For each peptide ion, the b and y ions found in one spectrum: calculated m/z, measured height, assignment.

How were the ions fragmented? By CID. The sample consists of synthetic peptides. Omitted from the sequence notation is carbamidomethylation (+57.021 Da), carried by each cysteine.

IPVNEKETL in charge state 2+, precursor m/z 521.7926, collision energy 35
m/z: 211.144; rel: 40; annotation: b2
m/z: 233.150; rel: 32; annotation: y2
m/z: 245.647; rel: 1; annotation: y4(2+)
m/z: 310.169; rel: 29; annotation: y5(2+)
m/z: 310.213; rel: 29; annotation: b3
m/z: 341.200; rel: 4; annotation: b6(2+)
m/z: 362.192; rel: 5; annotation: y3
m/z: 405.721; rel: 5; annotation: b7(2+)
m/z: 416.724; rel: 22; annotation: y7(2+)
m/z: 424.255; rel: 12; annotation: b4
m/z: 456.245; rel: 160; annotation: b8(2+)
m/z: 465.251; rel: 1000; annotation: y8(2+)
m/z: 490.287; rel: 38; annotation: y4
m/z: 553.298; rel: 25; annotation: b5
m/z: 619.330; rel: 26; annotation: y5
m/z: 681.393; rel: 27; annotation: b6
m/z: 733.373; rel: 133; annotation: y6
m/z: 810.436; rel: 40; annotation: b7
m/z: 832.441; rel: 129; annotation: y7
m/z: 911.483; rel: 24; annotation: b8
m/z: 929.494; rel: 107; annotation: y8

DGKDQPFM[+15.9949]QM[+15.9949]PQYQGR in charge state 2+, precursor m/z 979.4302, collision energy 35
m/z: 301.151; rel: 13; annotation: b3
m/z: 360.199; rel: 27; annotation: y3
m/z: 416.178; rel: 108; annotation: b4
m/z: 523.262; rel: 78; annotation: y4
m/z: 532.229; rel: 7; annotation: b9(2+)
m/z: 544.236; rel: 133; annotation: b5
m/z: 641.289; rel: 15; annotation: b6
m/z: 651.321; rel: 17; annotation: y5
m/z: 654.273; rel: 6; annotation: b11(2+)
m/z: 659.289; rel: 12; annotation: y10(2+)
m/z: 707.816; rel: 75; annotation: y11(2+)
m/z: 718.303; rel: 19; annotation: b12(2+)
m/z: 748.374; rel: 585; annotation: y6
m/z: 771.845; rel: 82; annotation: y12(2+)
m/z: 788.357; rel: 54; annotation: b7
m/z: 799.834; rel: 8; annotation: b13(2+)
m/z: 829.359; rel: 24; annotation: y13(2+)
m/z: 863.864; rel: 16; annotation: b14(2+)
m/z: 892.374; rel: 21; annotation: b15(2+)
m/z: 893.406; rel: 76; annotation: y14(2+)
m/z: 895.409; rel: 115; annotation: y7
m/z: 921.917; rel: 1000; annotation: y15(2+)
m/z: 935.393; rel: 165; annotation: b8
m/z: 1023.468; rel: 94; annotation: y8
m/z: 1063.451; rel: 34; annotation: b9
m/z: 1170.503; rel: 71; annotation: y9
m/z: 1210.487; rel: 107; annotation: b10
m/z: 1307.539; rel: 10; annotation: b11
m/z: 1317.571; rel: 25; annotation: y10
m/z: 1414.624; rel: 316; annotation: y11
m/z: 1435.598; rel: 36; annotation: b12
m/z: 1542.683; rel: 73; annotation: y12
m/z: 1598.661; rel: 26; annotation: b13
m/z: 1657.710; rel: 33; annotation: y13
m/z: 1726.720; rel: 32; annotation: b14
m/z: 1783.741; rel: 5; annotation: b15
m/z: 1785.805; rel: 6; annotation: y14

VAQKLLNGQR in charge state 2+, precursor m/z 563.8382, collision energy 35
m/z: 171.113; rel: 39; annotation: b2
m/z: 175.119; rel: 82; annotation: y1
m/z: 294.167; rel: 10; annotation: y5(2+)
m/z: 299.171; rel: 143; annotation: b3
m/z: 303.178; rel: 33; annotation: y2
m/z: 327.221; rel: 16; annotation: b6(2+)
m/z: 360.199; rel: 201; annotation: y3
m/z: 384.242; rel: 12; annotation: b7(2+)
m/z: 412.753; rel: 10; annotation: b8(2+)
m/z: 414.756; rel: 124; annotation: y7(2+)
m/z: 427.266; rel: 156; annotation: b4
m/z: 474.242; rel: 456; annotation: y4
m/z: 478.785; rel: 268; annotation: y8(2+)
m/z: 514.304; rel: 464; annotation: y9(2+)
m/z: 540.350; rel: 405; annotation: b5
m/z: 587.326; rel: 834; annotation: y5
m/z: 653.434; rel: 243; annotation: b6
m/z: 700.410; rel: 1000; annotation: y6
m/z: 767.477; rel: 80; annotation: b7
m/z: 824.499; rel: 23; annotation: b8
m/z: 828.505; rel: 471; annotation: y7
m/z: 952.557; rel: 64; annotation: b9
m/z: 956.564; rel: 91; annotation: y8
m/z: 1027.601; rel: 9; annotation: y9

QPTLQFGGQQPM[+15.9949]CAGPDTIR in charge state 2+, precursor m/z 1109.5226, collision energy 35
m/z: 389.251; rel: 85; annotation: y3
m/z: 440.250; rel: 32; annotation: b4
m/z: 504.278; rel: 6; annotation: y4
m/z: 567.258; rel: 15; annotation: y10(2+)
m/z: 568.309; rel: 15; annotation: b5
m/z: 601.330; rel: 146; annotation: y5
m/z: 631.287; rel: 4; annotation: y11(2+)
m/z: 658.352; rel: 389; annotation: y6
m/z: 715.377; rel: 42; annotation: b6
m/z: 729.389; rel: 95; annotation: y7
m/z: 752.338; rel: 15; annotation: y14(2+)
m/z: 772.399; rel: 11; annotation: b7
m/z: 825.872; rel: 54; annotation: y15(2+)
m/z: 829.420; rel: 30; annotation: b8
m/z: 889.420; rel: 181; annotation: y8
m/z: 889.901; rel: 181; annotation: y16(2+)
m/z: 946.443; rel: 63; annotation: y17(2+)
m/z: 957.479; rel: 39; annotation: b9
m/z: 996.967; rel: 69; annotation: y18(2+)
m/z: 1036.455; rel: 87; annotation: y9
m/z: 1045.493; rel: 299; annotation: y19(2+)
m/z: 1085.537; rel: 121; annotation: b10
m/z: 1133.508; rel: 1000; annotation: y10
m/z: 1182.590; rel: 5; annotation: b11
m/z: 1261.566; rel: 200; annotation: y11
m/z: 1329.626; rel: 16; annotation: b12
m/z: 1389.625; rel: 40; annotation: y12
m/z: 1446.646; rel: 127; annotation: y13
m/z: 1503.668; rel: 257; annotation: y14
m/z: 1560.693; rel: 35; annotation: b14
m/z: 1617.715; rel: 26; annotation: b15
m/z: 1650.736; rel: 204; annotation: y15
m/z: 1714.768; rel: 15; annotation: b16
m/z: 1778.795; rel: 36; annotation: y16
m/z: 1829.795; rel: 27; annotation: b17
m/z: 1891.879; rel: 15; annotation: y17
m/z: 1930.842; rel: 12; annotation: b18
m/z: 1992.927; rel: 6; annotation: y18